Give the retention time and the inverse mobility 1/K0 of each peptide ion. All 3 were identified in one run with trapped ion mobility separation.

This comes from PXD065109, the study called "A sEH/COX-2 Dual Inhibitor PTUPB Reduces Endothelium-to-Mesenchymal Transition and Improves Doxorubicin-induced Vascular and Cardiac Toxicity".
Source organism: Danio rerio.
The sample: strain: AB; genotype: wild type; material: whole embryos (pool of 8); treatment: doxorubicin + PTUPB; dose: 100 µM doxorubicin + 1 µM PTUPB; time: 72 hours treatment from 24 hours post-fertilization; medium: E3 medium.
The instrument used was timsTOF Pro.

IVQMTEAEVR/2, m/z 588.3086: 57.0 min, 1/K0 0.877
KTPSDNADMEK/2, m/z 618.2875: 19.3 min, 1/K0 0.880
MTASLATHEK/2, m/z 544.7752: 22.6 min, 1/K0 0.838